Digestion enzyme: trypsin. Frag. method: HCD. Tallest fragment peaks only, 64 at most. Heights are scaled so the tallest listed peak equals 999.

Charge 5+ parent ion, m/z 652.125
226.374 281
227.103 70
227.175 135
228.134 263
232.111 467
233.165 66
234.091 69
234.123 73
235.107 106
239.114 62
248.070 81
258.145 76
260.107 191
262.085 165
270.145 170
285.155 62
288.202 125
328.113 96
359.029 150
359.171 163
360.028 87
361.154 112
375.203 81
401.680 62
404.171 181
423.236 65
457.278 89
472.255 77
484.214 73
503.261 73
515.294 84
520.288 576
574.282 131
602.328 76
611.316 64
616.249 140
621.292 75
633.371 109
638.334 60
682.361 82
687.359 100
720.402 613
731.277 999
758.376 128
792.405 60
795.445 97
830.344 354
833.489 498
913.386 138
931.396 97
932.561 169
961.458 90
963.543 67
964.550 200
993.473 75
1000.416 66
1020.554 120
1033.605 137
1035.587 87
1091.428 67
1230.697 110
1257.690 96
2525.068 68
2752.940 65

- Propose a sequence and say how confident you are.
  SC[+57.0215]RPN[+0.9840]DVTC[+57.0215]VFDPVHTISHTVISLPTFR
Assignment confidence: almost certain, 98%

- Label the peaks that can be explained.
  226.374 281 ?
227.103 70 ?
227.175 135 ?
228.134 263 ?
232.111 467 int C[+57.0215]V-CO
233.165 66 ?
234.091 69 int TC[+57.0215]-CO
234.123 73 ?
235.107 106 ?
239.114 62 int HT
248.070 81 b2+
258.145 76 ?
260.107 191 int C[+57.0215]V
262.085 165 int TC[+57.0215]
270.145 170 ?
285.155 62 ?
288.202 125 ?
328.113 96 int PN[+0.9840]D
359.029 150 ?
359.171 163 ?
360.028 87 ?
361.154 112 int VTC[+57.0215]
375.203 81 ?
401.680 62 ?
404.171 181 b3+
423.236 65 y3+
457.278 89 ?
472.255 77 ?
484.214 73 int RPN[+0.9840]D
503.261 73 y4-NH3+
515.294 84 ?
520.288 576 y4+
574.282 131 ?
602.328 76 ?
611.316 64 ?
616.249 140 b5+
621.292 75 ?
633.371 109 y5+
638.334 60 ?
682.361 82 ?
687.359 100 ?
720.402 613 y6+
731.277 999 b6+
758.376 128 ?
792.405 60 ?
795.445 97 ?
830.344 354 b7+
833.489 498 y7+
913.386 138 b8-H2O+
931.396 97 b8+
932.561 169 y8+
961.458 90 ?
963.543 67 ?
964.550 200 ?
993.473 75 ?
1000.416 66 ?
1020.554 120 ?
1033.605 137 y9+
1035.587 87 ?
1091.428 67 b9+
1230.697 110 ?
1257.690 96 y11+
2525.068 68 ?
2752.940 65 ?

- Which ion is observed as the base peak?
  The signal at m/z 731.277 corresponds to b6+, namely the first 6 residues (SCRPND), charge 1+.

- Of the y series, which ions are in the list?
  y3, y4, y5, y6, y7, y8, y9 and y11.

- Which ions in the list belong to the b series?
  b2, b3, b5, b6, b7, b8 and b9.